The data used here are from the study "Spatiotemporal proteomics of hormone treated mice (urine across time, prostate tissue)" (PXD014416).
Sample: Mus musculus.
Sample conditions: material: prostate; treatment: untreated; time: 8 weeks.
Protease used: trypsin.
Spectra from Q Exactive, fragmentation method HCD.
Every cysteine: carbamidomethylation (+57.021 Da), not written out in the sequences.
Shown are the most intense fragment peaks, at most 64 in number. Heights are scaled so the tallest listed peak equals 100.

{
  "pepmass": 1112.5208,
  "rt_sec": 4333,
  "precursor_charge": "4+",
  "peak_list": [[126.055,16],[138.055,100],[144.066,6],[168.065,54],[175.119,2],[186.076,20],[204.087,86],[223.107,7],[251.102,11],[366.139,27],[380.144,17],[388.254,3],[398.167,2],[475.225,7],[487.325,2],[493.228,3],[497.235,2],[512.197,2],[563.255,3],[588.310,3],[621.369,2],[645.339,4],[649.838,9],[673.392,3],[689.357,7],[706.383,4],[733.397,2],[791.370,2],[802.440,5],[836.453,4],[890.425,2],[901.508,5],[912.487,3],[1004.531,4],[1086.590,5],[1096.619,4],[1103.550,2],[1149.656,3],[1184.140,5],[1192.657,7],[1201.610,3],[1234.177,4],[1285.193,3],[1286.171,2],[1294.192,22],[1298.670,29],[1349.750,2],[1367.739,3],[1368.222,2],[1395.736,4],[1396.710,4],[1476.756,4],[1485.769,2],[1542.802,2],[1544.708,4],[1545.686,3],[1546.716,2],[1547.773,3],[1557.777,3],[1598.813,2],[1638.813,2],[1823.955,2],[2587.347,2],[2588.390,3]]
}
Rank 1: LVTVHAYNHTVSLIYGEVGLAK plus an N-glycan near 2061 Da; its composition is open, taking the precursor as the M+2 isotope peak, 0.90
Precursor neutral mass: 4446.054 Da
Identified fragments:
138.055,ox HexNAc fragment
204.087,ox HexNAc
168.065,ox HexNAc-2H2O
366.139,ox HexHexNAc
1294.192,Y1 2+
186.076,ox HexNAc-H2O
1192.657,Y0 2+
144.066,ox HexNAc fragment
1086.590,y_20 2+
1395.736,Y2 2+
1476.756,Y3 2+
836.453,y_8
1557.777,Y4 2+
388.254,y_4
673.392,y_7
1149.656,y_11
512.197,ox HexHexNAcFuc
2587.347,Y1
487.325,y_5
1349.750,y_13
621.369,b_6
1638.813,Y5 2+